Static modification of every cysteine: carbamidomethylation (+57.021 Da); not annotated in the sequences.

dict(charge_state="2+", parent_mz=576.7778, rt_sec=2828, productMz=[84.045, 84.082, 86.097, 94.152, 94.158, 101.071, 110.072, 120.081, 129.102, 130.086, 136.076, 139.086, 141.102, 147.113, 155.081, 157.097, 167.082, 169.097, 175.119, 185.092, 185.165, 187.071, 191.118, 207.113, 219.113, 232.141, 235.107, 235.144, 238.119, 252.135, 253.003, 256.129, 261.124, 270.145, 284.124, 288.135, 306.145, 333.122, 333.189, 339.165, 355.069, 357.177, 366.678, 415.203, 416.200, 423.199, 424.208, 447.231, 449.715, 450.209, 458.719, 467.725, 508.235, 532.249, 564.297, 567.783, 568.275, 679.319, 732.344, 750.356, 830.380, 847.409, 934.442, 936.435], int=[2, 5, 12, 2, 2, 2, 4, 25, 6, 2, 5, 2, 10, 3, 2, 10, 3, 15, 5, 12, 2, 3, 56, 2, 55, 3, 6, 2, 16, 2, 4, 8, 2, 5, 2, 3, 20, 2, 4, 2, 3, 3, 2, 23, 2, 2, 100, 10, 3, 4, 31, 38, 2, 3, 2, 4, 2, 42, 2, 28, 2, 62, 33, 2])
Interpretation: AFSPATMNTGR (confidence 99%)
Precursor mass error: +1.5 ppm
Ions assigned:
y(8)^2+: 424.208
y(8): 847.409
a(2): 191.118
b(2): 219.113
y(6): 679.319
y(9)^2+: 467.725
y(9): 934.442
y(9)-H2O^2+: 458.719
y(7): 750.356
imm. F: 120.081
y(8)-H2O^2+: 415.203
b(3): 306.145
int. SPA-H2O: 238.119
int. PA: 169.097
int. SP: 185.092
int. SP-CO: 157.097
y(4): 447.231
int. PA-CO: 141.102
int. SPA: 256.129
int. FS: 235.107
y(1): 175.119
int. PAT: 270.145
y(3): 333.189
y(2): 232.141
int. SPAT: 357.177
b(3)-H2O: 288.135
int. SP-H2O: 167.082
y(10)-H2O^2+: 532.249
int. PAT-H2O: 252.135
y(7)-H2O^2+: 366.678
y(7)-H2O: 732.344
int. FS-CO: 207.113
y(8)-NH3: 830.380

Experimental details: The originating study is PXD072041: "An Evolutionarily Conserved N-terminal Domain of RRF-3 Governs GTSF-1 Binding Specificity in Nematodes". Species in the dataset: Caenorhabditis briggsae and Pristionchus pacificus. The sample: material: whole animals (gravid adults); genotype: wild type; treatment: IgG control (rabbit IgG); time: adult; extract: immunoprecipitation. Proteins were cut into peptides with trypsin. Acquired on Q Exactive Plus with HCD.